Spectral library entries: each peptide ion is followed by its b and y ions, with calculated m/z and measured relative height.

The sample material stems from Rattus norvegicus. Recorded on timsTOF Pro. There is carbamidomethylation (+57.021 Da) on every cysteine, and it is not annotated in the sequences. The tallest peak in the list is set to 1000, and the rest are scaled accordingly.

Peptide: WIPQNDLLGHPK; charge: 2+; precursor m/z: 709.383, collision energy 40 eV
244.17: 548 y2
381.22: 529 y3
438.25: 497 y4
551.33: 284 y5
664.41: 142 y6
754.35: 335 b6
779.44: 632 y7
893.48: 478 y8
1021.54: 303 y9
1118.60: 1000 y10
1271.65: 226 b11

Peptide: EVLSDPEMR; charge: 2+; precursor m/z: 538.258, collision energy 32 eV
532.25: 1000 y4
544.26: 299 b5
647.28: 310 y5
734.31: 322 y6
847.40: 586 y7

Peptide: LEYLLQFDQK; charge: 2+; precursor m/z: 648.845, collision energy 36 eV
243.13: 583 b2
390.20: 378 y3
406.20: 543 b3
519.28: 646 b4
537.27: 866 y4
665.33: 441 y5
778.41: 1000 y6
891.49: 236 y7
1054.56: 386 y8
1183.60: 370 y9

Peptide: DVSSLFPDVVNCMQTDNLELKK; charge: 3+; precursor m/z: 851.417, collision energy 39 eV
275.21: 595 y2
302.13: 387 b3
502.25: 1000 b5
517.33: 252 y4
544.80: 703 y9 2+
649.32: 459 b6
690.34: 378 y11 2+
744.46: 423 y6
747.36: 595 y12 2+
903.94: 396 y15 2+
952.47: 865 y16 2+
960.47: 315 b9
1026.00: 784 y17 2+
1082.54: 613 y18 2+
1088.59: 622 y9
1126.06: 802 y19 2+
1169.57: 613 y20 2+
1379.67: 81 y11

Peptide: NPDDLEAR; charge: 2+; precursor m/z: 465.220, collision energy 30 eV
246.16: 245 y2
375.20: 629 y3
488.28: 493 y4
603.31: 993 y5
684.28: 185 b6
718.34: 1000 y6
815.39: 166 y7

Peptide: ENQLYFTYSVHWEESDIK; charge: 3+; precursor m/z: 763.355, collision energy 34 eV
244.09: 671 b2
372.15: 418 b3
462.26: 605 y4
485.24: 693 b4
648.30: 1000 b5
696.83: 989 y11 2+
720.34: 626 y6
747.35: 451 y12 2+
784.86: 934 b12 2+
820.88: 297 y13 2+
896.41: 528 b7
902.41: 923 y14 2+
906.42: 396 y7
958.96: 682 y15 2+
1022.99: 396 y16 2+
1043.48: 615 y8
1142.55: 407 y9
1146.51: 275 b9

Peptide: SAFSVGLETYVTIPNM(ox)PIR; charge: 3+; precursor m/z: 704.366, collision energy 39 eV
372.20: 336 y6 2+
385.26: 212 y3
646.33: 535 y5
725.37: 187 y12 2+
743.39: 1000 y6
781.92: 486 y13 2+
856.47: 158 y7
892.44: 291 b9
957.52: 295 y8